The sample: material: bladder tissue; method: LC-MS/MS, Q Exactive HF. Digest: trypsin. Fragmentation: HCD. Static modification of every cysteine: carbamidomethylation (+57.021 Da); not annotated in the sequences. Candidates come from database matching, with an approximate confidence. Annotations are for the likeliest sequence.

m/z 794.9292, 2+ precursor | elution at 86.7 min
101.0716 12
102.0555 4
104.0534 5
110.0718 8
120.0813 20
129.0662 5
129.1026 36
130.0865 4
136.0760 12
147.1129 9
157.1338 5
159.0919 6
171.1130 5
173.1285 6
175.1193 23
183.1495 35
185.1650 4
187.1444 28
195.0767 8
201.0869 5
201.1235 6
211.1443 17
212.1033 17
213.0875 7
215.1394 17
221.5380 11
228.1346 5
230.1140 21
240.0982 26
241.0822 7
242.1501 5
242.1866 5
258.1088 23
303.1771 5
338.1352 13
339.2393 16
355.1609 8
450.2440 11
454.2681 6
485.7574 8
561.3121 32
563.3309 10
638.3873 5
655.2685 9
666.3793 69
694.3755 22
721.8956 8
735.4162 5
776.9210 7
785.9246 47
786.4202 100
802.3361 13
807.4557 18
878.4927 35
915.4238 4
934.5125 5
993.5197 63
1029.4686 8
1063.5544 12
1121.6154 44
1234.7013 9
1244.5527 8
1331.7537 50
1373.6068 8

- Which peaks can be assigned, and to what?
  y_1: 175.12
y_2: 303.18
y_3: 450.24
y_4: 563.33
y_5: 694.38
y_6: 807.46
y_7: 878.49
y_8: 993.52
y_9: 1121.62
y_9++: 561.31
y_10: 1234.70
y_11: 1331.75
y_11++: 666.38
b_2: 258.11
b_3: 355.16
y_12-H2O++: 721.90
b_2-H2O: 240.10
b_2-NH3: 241.08
b_3-NH3: 338.14
a_1: 101.07
a_2: 230.11
precursor-H2O++: 785.92
precursor-NH3++: 786.42
internal PI-CO: 183.15
internal PI: 211.14
internal IK: 242.19
internal PIK: 339.24
internal PIKD: 454.27
internal PIKDAL: 638.39
imm(E): 102.06
imm(M): 104.05
imm(F): 120.08

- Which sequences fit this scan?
  QEPIKDALMLFQR, probability 99%

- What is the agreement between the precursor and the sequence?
  The deviation from the calculated m/z of 794.9294 is -0.3 ppm.

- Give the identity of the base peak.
  You are looking at precursor-NH3++ at m/z 786.4202, which corresponds to the whole peptide after loss of ammonia.